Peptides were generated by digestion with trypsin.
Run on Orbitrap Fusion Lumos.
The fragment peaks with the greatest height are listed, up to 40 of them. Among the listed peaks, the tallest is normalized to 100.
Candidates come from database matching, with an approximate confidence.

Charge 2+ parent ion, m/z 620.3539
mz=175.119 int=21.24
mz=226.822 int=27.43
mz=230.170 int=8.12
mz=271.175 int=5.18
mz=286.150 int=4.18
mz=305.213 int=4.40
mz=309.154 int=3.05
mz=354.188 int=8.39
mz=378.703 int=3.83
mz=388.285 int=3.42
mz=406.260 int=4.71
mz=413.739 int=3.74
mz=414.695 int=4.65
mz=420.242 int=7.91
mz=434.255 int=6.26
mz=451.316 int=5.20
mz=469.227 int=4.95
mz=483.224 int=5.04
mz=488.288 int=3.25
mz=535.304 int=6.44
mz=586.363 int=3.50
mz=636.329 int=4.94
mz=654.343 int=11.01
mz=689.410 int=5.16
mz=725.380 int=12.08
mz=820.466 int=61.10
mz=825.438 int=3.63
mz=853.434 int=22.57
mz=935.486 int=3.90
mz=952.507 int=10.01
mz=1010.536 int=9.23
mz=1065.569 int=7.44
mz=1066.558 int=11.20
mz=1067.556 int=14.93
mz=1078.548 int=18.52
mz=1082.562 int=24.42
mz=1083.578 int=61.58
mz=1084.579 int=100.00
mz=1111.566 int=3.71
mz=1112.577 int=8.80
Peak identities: y(1) at 175.119, y(5) at 586.363, y(7) at 820.466, b(1) at 420.242, b(3) at 654.343, b(4) at 725.380, b(5) at 853.434, b(6) at 952.507, y(2)-NH3 at 271.175, b(3)-H2O at 636.329, b(6)-NH3 at 935.486, a(5) at 825.438, cleaved tag at 305.213
Matches:
- (+304.21)-DFSAQVLR, near certain
Modified residues: a TMTpro tag on the N-terminus
Chemical formula: C49[13C]7H91N13[15N]2O16
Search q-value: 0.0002
Residues the ladder does not order: F2-S3